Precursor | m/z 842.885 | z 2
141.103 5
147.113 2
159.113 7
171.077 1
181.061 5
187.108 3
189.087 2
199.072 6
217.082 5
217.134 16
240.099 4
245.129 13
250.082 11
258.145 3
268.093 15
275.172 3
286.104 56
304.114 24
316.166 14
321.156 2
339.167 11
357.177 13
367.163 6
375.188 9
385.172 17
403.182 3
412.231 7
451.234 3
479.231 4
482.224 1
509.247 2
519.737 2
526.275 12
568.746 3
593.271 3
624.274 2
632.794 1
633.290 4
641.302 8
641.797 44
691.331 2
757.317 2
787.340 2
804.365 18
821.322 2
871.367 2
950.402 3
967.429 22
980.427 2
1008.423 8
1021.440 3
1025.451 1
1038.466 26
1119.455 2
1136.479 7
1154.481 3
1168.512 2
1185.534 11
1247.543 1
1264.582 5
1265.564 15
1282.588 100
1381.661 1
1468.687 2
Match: ESSVPFAYYDNHQK
Estimated confidence: 99%
Formula: C76H105N19O25 | Calculated mass: 1683.7529 Da | Backbone bonds with an ion: 12 of 13 | Measured neutral mass: 1683.755 Da | Order not fixed by the main ion series: E1-S2
Annotated peaks: y10 1282.588, b3-H2O 286.104, y10^2 641.797, y8 1038.466, b3 304.114, y7 967.429, y6 804.365, b4-H2O 385.172, int. PF-CO 217.134, y10-NH3 1265.564, int. PFA 316.166, int. PF 245.129, y4 526.275, y9 1185.534, a4 375.188, y5 641.302, y3 412.231, int. SV-CO 159.113, b2-H2O 199.072, b2 217.082, y10-H2O 1264.582, y10-NH3^2 633.290, int. PFAY 479.231, y8-NH3 1021.440, y2 275.172, b4 403.182, y9^2 593.271, y7-NH3 950.402, y2-NH3 258.145, int. SV 187.108, y8^2 519.737, a2 189.087, y1 147.113, y11^2 691.331, y4-NH3 509.247, y5-NH3 624.274, int. PFAYYD 757.317, y9-NH3 1168.512, y6-NH3 787.340, y12 1468.687, y11 1381.661, y10-H2O^2 632.794, b5-H2O 482.224

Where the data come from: The sample analysed here came from Photorhabdus laumondii. Proteins were proteolysed with trypsin. Run on Q Exactive.